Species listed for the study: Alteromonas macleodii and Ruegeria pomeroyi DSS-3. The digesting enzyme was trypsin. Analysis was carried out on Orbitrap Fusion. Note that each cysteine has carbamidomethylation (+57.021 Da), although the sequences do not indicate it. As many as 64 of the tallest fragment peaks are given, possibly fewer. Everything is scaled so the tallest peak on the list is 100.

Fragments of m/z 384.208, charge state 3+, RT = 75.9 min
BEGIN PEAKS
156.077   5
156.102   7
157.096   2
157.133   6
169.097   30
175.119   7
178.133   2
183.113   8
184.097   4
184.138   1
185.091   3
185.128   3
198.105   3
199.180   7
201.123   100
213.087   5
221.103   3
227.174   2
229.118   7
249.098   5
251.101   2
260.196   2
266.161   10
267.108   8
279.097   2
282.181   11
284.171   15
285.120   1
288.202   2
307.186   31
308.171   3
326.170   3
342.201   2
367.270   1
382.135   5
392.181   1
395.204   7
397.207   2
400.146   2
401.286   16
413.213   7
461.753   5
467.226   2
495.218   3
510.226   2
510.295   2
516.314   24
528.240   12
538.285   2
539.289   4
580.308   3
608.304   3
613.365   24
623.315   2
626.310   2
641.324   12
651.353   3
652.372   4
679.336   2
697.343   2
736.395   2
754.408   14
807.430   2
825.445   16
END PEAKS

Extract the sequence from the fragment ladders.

Neutral precursor mass: 1149.602 Da, from m/z 384.208 at charge 3+.

Reading the y ions from the C-terminus, with water plus a proton (19.018) as the start:
y2 284.171: +265.153 = a gap that may be H + K (this step gives no order)
y3 413.213: +129.042 = E
y4 528.240: +115.027 = D
y5 641.324: +113.084 = L/I
y6 754.408: +113.084 = L/I
y7 825.445: +71.037 = A
From the last y ion to the whole peptide (MH+): 325.16 = an unresolved gap

For the b series, read from the N-terminus and start from a proton (1.007):
b2 229.118: +228.111 = a gap that may be D + L/I, or E + V, or M + P (this step gives no order)
b3 326.170: +97.052 = P
b4 397.207: +71.037 = A
b5 510.295: +113.088 = L/I

Together the steps give <gap 228.111>PALLDE<gap 265.153>, with each open stretch written as its mass. Each L may be isoleucine.

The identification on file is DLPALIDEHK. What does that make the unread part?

228.111 Da is DL, whose residues add up to 228.111.
265.153 Da is HK, whose residues add up to 265.154.
Its calculated mass is 1149.603 Da, and the precursor gives 1149.602.

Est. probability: 99%
Labelled peaks: 284.171 [y2] | 413.213 [y3] | 528.240 [y4] | 641.324 [y5] | 754.408 [y6] | 825.445 [y7] | 461.753 [y8^2+] | 308.171 [y8^3+] | 229.118 [b2] | 326.170 [b3] | 397.207 [b4] | 510.295 [b5] | 266.161 [y2-H2O] | 395.204 [y3-H2O] | 198.105 [y3-H2O^2+] | 510.226 [y4-H2O] | 623.315 [y5-H2O] | 736.395 [y6-H2O] | 807.430 [y7-H2O] | 201.123 [a2] | 157.133 [internal AL-CO] | 169.097 [internal PA] | 185.128 [internal AL] | 199.180 [internal LI-CO] | 227.174 [internal LI] | 249.098 [internal EH-H2O] | 267.108 [internal EH] | 282.181 [internal LPA] | 342.201 [internal LID] | 382.135 [internal DEH] | 495.218 [internal IDEH]